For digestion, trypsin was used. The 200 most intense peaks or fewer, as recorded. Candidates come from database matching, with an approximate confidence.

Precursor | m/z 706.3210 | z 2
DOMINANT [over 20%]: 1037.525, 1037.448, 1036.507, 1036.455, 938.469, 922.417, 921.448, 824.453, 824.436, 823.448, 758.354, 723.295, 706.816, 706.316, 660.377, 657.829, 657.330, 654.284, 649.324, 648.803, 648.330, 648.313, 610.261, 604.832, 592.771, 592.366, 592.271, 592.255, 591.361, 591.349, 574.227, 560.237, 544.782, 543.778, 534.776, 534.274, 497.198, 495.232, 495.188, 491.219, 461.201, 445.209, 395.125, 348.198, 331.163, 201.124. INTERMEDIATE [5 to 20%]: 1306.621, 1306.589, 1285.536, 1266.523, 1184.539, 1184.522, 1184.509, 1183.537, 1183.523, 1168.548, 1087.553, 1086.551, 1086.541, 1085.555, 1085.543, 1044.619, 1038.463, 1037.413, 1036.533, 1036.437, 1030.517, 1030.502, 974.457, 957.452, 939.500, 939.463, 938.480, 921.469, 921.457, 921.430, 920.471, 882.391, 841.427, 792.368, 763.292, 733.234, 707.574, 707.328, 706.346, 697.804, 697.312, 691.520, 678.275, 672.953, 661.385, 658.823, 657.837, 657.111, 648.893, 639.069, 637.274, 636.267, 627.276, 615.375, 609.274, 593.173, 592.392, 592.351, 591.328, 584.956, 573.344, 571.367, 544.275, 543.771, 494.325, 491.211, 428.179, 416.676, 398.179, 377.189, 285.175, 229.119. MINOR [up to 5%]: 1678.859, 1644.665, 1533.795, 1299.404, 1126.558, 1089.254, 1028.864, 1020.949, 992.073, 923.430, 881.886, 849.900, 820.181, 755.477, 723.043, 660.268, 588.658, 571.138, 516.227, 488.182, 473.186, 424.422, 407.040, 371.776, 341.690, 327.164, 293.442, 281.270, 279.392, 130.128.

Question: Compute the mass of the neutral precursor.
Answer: The value is 1410.627 Da, the product of (m/z − 1.00728) and 2.

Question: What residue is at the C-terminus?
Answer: It is lysine (K).

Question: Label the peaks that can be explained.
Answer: y7-H3PO4 at 823.448, y5 at 591.361, y8 at 1036.455, p-H3PO4^2+ isotope at 657.829, p^2+ at 706.316, p-H3PO4^2+ at 657.330, b6-H3PO4 at 723.295, y6 at 758.354, y8-H3PO4 at 938.469, b5 at 654.284, y7-H3PO4 isotope at 824.453, a2 at 201.124, y9^2+ at 592.255, a3 at 348.198, y10^2+ at 648.803, y6-H3PO4 at 660.377, y9-H3PO4 at 1085.543, p-H2O^2+ at 697.312, p-NH3^2+ at 697.804, b2 at 229.119, y9 at 1183.523, p-H3PO4^2+ isotope at 657.837, y6-H3PO4 isotope at 661.385, b5-H2O at 636.267, y9 isotope at 1184.522, y7 at 921.430, y9-H3PO4 isotope at 1086.541, y9-H3PO4 2nd isotope at 1087.553, b9-H3PO4 at 1030.502, y9-H3PO4 isotope at 1086.551, b4 at 491.211

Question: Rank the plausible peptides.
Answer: DLFDYS(+79.97)PPLHK
Conf.: 0.99

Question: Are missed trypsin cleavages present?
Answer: No, none.

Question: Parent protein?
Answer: Bcl-2-associated transcription factor 1 (BCLAF1, Q9NYF8), residues 507 to 517.

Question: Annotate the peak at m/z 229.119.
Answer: Peak m/z 229.119 -> b2: the first 2 residues (DL), charge 1+.

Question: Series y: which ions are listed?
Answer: y5, y6, y7, y8, y9 and y10.